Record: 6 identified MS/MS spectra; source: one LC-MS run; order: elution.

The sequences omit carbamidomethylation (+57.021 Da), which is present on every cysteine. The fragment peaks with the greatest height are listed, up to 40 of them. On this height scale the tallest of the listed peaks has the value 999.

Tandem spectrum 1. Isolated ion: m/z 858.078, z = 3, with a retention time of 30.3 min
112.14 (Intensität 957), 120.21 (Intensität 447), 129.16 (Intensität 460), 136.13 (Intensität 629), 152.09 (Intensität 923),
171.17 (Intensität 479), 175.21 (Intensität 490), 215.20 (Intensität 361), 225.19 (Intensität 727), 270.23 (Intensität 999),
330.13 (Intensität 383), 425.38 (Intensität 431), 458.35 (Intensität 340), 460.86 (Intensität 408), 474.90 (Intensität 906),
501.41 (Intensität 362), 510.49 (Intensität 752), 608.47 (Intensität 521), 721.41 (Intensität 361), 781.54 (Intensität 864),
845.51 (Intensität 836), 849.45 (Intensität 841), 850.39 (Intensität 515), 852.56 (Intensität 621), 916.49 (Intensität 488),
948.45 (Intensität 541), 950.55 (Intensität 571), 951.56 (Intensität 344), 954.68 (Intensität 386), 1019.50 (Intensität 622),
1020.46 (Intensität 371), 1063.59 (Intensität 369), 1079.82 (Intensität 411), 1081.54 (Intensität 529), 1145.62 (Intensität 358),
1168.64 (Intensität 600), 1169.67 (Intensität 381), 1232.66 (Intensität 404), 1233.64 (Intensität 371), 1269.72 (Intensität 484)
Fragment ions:
721.41,y6
849.45,y7 +Q
950.55,y8 +T
1063.59,y9 +L
225.19,b2 +SH
948.45,b9
474.90,b9++
1019.50,b10 +A
510.49,b10++
129.16,y1-H2O
425.38,b8++ or y7++
120.21,Imm-F
850.39,y7 13C
951.56,y8 13C
1020.46,b10 13C
Candidate: SHHEDADGVALTFELTQSEETKK, 0.90
Elemental formula: C109H170N30O42
Calculated mass: 2571.2089 Da
Matched intensity: 38%
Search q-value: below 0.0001
Species: Escherichia coli
Observed mass: 2571.212 Da

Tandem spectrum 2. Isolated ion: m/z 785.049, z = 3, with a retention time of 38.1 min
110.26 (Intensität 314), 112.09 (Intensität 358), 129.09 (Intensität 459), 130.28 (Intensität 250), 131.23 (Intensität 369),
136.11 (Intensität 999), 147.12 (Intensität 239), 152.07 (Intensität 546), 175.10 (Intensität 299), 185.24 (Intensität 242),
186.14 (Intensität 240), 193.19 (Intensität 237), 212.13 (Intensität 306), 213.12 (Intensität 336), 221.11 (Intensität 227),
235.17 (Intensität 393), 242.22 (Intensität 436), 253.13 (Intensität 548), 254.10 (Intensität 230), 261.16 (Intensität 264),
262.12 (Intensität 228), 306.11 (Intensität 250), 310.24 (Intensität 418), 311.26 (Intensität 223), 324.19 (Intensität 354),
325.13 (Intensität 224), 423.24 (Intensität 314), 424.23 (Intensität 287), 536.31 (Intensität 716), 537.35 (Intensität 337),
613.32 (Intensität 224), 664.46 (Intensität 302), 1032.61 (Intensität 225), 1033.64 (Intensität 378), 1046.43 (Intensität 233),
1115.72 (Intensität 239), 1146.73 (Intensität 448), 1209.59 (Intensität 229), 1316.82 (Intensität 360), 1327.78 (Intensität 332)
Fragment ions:
147.12,y1 +K
310.24,y2 +Y
536.31,y4 +PE
1209.59,y11
221.11,b2 +GY
1316.82,b13
129.09,y1-H2O
193.19,a2
306.11,a3
136.11,Imm-Y
537.35,y4 13C
Candidate: GYIANTLTPNVGDANSQTPEYK, 0.90
Elemental formula: C102H157N27O37
Calculated mass: 2352.1234 Da
Matched intensity: 33%
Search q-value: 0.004
Species: Escherichia coli
Observed mass: 2352.125 Da

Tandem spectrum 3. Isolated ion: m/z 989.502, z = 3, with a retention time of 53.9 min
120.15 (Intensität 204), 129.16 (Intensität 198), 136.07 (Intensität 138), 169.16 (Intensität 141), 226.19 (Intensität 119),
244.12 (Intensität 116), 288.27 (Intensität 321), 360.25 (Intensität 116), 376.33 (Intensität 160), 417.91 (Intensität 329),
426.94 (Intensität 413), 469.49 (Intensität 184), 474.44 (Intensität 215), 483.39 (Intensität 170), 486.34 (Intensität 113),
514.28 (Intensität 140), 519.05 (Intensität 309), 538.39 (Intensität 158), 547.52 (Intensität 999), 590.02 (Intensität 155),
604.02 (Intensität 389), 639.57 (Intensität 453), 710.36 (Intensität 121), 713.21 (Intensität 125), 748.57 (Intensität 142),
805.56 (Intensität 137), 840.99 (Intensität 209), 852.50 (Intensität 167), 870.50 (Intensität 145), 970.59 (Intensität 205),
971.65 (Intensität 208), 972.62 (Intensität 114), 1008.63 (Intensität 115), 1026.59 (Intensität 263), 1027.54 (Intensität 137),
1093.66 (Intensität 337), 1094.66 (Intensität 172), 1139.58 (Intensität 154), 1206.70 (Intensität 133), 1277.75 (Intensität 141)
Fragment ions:
486.34,y4
710.36,y6 +HS
870.50,y7 +C
1026.59,y9 +GV
1139.58,y10 +L
376.33,b7++
852.50,b8 +T
426.94,b8++
483.39,b9++ +I
519.05,b10++ +A
1093.66,b11 +G
547.52,b11++
1206.70,b12 +I
604.02,b12++
1277.75,b13 +A
639.57,b13++
713.21,b14++ +F
748.57,b15++ +A
805.56,b16++ +N
840.99,b17++ +A
129.16,y1-H2O
1008.63,a10
120.15,Imm-F
1027.54,y9 13C
1094.66,b11 13C
Candidate: ERVHSAATIAGIAFANAFLGVCHSMAHK, 0.99
Elemental formula: C130H204N40O36S2
Calculated mass: 2965.4803 Da
Matched intensity: 69%
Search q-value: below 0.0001
Species: Escherichia coli
Observed mass: 2965.484 Da

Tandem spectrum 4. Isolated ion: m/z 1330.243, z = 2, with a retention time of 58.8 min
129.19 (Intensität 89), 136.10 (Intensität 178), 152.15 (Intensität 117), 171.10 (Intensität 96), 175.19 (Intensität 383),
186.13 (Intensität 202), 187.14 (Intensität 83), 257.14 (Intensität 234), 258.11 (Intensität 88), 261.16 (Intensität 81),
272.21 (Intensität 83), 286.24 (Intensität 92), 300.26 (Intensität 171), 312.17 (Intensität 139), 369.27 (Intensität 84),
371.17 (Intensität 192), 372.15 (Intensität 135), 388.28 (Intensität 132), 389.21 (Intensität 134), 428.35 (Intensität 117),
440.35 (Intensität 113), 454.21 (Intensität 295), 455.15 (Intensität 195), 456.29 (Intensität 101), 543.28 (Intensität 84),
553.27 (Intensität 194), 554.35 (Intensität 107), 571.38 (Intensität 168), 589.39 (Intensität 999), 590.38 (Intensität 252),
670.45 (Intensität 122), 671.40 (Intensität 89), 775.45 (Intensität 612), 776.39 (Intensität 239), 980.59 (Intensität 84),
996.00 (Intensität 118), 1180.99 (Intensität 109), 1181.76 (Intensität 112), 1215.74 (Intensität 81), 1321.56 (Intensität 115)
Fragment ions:
175.19,y1 +R
589.39,y5
775.45,y7 +AD
1180.99,y23++
171.10,b2 +LG
300.26,b3 +E
571.38,b6 +VTA
670.45,b7 +V
980.59,b10 +PGR
257.14,y2-NH3
388.28,y3-NH3
553.27,b6-H2O
272.21,a3
543.28,a6
1321.56,precursor-H2O++
590.38,y5 13C
776.39,y7 13C
Candidate: LGEVTAVPGRPIPVAQLADADALMVR, 0.90
Elemental formula: C117H199N33O35S
Calculated mass: 2658.4527 Da
Matched intensity: 58%
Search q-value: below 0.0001
Species: Escherichia coli
Observed mass: 2658.471 Da

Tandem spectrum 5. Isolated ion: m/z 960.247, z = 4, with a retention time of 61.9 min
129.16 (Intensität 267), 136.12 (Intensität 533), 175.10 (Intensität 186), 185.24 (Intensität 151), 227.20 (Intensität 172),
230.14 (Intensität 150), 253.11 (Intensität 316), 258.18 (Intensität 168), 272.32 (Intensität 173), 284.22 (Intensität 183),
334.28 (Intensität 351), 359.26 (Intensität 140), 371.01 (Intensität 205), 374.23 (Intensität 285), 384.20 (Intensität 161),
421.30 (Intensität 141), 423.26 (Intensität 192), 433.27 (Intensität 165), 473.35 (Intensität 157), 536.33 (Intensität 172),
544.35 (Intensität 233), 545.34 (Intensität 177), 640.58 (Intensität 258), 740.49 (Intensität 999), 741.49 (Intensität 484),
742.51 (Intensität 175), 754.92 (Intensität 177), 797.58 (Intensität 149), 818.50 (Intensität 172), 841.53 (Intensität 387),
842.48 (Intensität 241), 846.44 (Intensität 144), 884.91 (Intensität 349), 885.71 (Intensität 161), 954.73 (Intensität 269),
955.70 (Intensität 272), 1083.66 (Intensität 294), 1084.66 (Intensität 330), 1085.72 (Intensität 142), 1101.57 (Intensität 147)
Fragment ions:
175.10,y1 +R
374.23,y4 +AAG
473.35,y5 +V
544.35,y6 +A
740.49,y8 +PV
371.01,y8++
841.53,y9 +T
421.30,y9++
954.73,y10 +L
1083.66,y11 +E
1101.57,y23++
334.28,b3 +GYI
433.27,b4 +V
754.92,b13++
136.12,Imm-Y
741.49,y8 13C
842.48,y9 13C
Candidate: GYIVVDKYQNTNIEGIYAVGDNTGAVELTPVAVAAGR, 0.90
Elemental formula: C170H269N45O56
Calculated mass: 3836.9585 Da
Matched intensity: 53%
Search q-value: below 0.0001
Species: Escherichia coli
Observed mass: 3836.959 Da

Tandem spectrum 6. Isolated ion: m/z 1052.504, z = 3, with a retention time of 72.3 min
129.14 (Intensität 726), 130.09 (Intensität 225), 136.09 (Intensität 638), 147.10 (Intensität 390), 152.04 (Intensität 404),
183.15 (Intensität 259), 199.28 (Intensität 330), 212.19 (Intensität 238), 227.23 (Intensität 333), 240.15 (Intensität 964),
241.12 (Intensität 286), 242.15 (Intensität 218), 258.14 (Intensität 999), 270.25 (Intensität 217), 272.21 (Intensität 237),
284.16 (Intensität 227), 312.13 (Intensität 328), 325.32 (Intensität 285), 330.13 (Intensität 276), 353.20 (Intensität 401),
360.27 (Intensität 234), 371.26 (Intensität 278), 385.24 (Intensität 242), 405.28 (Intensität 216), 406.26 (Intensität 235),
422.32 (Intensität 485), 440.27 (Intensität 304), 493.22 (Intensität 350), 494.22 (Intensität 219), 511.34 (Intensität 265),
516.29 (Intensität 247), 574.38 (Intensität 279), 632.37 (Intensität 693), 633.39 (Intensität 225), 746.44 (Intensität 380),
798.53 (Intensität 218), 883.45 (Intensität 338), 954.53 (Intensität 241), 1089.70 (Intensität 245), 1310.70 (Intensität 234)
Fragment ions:
147.10,y1 +K
406.26,y3 +MQ
632.37,y5 +PE
746.44,y6 +N
883.45,y7 +H
954.53,y8 +A
1310.70,y11 +NEL
258.14,b2 +EQ
371.26,b3 +L
129.14,y1-H2O
240.15,b2-H2O
353.20,b3-H2O
440.27,b4-H2O
511.34,b5-H2O
633.39,y5 13C
Candidate: EQLSALMDGETLDSELLNELAHNPEMQK, 0.90
Elemental formula: C132H215N35O50S2
Calculated mass: 3154.4798 Da
Matched intensity: 48%
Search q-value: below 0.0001
Species: Escherichia coli
Observed mass: 3154.490 Da

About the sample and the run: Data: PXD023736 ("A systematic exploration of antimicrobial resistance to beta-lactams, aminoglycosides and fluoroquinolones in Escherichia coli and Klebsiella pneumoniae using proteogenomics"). The biological material was derived from Escherichia coli. Cleaved with trypsin. Instrument used: Orbitrap Fusion Lumos. Fragmentation used: HCD. The fragment scans are low resolution (about ±0.5 m/z).